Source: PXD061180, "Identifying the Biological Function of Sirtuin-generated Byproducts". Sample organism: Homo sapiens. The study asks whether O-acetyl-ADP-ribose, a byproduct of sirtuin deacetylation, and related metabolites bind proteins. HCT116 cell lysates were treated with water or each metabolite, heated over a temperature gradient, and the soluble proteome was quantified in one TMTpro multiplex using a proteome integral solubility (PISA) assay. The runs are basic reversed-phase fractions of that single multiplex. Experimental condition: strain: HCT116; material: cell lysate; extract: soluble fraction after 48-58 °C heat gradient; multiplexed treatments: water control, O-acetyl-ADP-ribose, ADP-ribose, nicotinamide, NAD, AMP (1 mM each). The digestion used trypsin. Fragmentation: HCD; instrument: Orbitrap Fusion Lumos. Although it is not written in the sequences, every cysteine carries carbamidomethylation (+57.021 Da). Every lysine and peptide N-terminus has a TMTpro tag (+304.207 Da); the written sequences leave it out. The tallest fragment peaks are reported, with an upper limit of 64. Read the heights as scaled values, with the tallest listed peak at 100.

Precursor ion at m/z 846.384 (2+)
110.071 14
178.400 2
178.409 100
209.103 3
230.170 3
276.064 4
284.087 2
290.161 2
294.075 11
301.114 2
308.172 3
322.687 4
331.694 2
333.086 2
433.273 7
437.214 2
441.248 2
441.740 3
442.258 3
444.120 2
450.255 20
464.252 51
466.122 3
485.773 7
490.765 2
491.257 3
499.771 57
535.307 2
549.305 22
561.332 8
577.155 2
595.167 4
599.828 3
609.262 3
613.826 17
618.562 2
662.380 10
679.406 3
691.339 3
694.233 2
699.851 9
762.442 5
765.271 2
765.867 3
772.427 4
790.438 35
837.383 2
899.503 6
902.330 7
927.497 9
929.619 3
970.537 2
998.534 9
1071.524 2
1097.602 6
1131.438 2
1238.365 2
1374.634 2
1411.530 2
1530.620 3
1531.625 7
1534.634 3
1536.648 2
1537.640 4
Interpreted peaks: 110.071 -> imm. H, 209.103 -> HA internal, 276.064 -> y2-H2O, 294.075 -> y2, 308.172 -> HAV internal, 333.086 -> GDC internal, 433.273 -> b1, 437.214 -> HAVE internal, 466.122 -> y4, 490.765 -> b6-H2O++, 491.257 -> b6-NH3++, 499.771 -> b6++, 549.305 -> b7++, 561.332 -> b2, 577.155 -> y5-H2O, 595.167 -> y5, 613.826 -> b8++, 662.380 -> b3, 691.339 -> b10-NH3++, 694.233 -> y6, 699.851 -> b10++, 762.442 -> a4, 765.271 -> y7, 772.427 -> b4-H2O, 790.438 -> b4, 837.383 -> precursor-H2O++, 899.503 -> a5, 902.330 -> y8, 927.497 -> b5, 970.537 -> a6, 998.534 -> b6, 1097.602 -> b7, 1131.438 -> y10
Candidates:
- QQTQHAVEGDCD - 99%
Elemental formula: C61[13C]7H107N19[15N]2O27S
Bond coverage: 9 of 11
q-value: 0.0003
Species: Bos taurus
Termini: one end was not made by the enzyme